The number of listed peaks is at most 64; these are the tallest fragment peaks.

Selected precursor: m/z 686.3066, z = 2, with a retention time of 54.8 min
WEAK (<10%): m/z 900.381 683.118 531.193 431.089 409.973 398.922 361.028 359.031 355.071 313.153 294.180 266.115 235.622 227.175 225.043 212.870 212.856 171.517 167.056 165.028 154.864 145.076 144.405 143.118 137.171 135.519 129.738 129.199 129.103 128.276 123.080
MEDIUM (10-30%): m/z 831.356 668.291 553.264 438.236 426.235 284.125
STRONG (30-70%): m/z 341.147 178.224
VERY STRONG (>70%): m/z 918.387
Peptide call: [Gln->pyro-Glu]-QTAGISYDDGSFK - confident, 99%
Mods: cyclisation to pyroglutamate on the N-terminus
Molecular formula: C60H86N14O23
Calculated mass: 1370.5990 Da
Precursor mass error: -0.3 ppm
Share of listed intensity explained: 60%
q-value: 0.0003
Source protein: LCCL domain-containing protein (PBANKA_1300700, A0A509API0)
Location: 711-723
Protein's organism: Plasmodium berghei
Measured neutral mass: 1370.599 Da
Assigned peaks:
918.387 y8
341.147 b4
831.356 y7
284.125 b3
438.236 y4
668.291 y6
553.264 y5
313.153 a4
900.381 y8-H2O
266.115 b3-H2O
294.180 y2
129.103 y1-H2O

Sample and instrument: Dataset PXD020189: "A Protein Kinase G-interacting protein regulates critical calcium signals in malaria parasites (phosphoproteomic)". The sample analysed here came from Plasmodium berghei ANKA. Proteins were proteolysed with trypsin. The measurements were made on Orbitrap Fusion Lumos.